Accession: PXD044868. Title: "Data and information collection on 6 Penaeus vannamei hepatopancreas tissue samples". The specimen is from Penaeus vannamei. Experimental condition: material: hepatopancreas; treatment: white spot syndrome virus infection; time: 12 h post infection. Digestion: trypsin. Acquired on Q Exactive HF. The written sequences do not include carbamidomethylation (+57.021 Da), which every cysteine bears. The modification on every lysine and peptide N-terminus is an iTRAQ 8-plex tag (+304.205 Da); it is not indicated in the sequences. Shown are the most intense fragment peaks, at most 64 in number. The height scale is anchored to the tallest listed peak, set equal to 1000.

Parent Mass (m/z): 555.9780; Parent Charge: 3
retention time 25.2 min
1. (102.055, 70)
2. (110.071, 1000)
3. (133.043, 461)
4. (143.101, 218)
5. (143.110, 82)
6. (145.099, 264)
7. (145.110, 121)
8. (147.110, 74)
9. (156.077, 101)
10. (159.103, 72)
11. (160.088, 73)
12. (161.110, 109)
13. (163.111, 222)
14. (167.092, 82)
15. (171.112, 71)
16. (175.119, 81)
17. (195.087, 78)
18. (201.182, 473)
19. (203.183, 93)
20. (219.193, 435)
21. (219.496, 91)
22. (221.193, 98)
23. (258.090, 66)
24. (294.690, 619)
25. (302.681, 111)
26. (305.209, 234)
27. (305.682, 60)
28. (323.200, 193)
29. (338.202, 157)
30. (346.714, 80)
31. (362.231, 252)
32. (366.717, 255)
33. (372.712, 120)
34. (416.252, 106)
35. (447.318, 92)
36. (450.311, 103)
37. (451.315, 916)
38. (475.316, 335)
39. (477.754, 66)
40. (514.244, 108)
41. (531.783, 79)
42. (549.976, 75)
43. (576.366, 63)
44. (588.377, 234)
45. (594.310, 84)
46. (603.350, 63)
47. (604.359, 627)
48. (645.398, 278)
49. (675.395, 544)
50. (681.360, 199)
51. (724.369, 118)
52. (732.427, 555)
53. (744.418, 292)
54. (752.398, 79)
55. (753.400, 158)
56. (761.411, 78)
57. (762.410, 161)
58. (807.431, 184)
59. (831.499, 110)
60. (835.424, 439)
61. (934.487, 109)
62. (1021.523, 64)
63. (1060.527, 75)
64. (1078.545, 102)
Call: GLEACVSGHK
How sure: 99%
Protein: Putative filamin-A isoform X4 (C7M84_021889, A0A3R7Q393)
Residues: 713-722
Taxon: Penaeus vannamei
Precursor neutral mass: 1664.912 Da
What each peak is:
102.055: E immonium
110.071: H immonium
133.043: C(cam) immonium
167.092: internal-GH-CO
195.087: internal-GH
294.690: y2(2+)
305.209: tag ion
323.200: y3(2+)
362.231: b1
366.717: y4(2+)
416.252: y5(2+)
447.318: a2
451.315: y1
475.316: b2
531.783: y7(2+)
549.976: precursor-H2O(3+)
576.366: a3
588.377: y2
604.359: b3
645.398: y3
675.395: b4
732.427: y4
807.431: a5
831.499: y5
835.424: b5
934.487: b6
1021.523: b7
1060.527: b8-H2O
1078.545: b8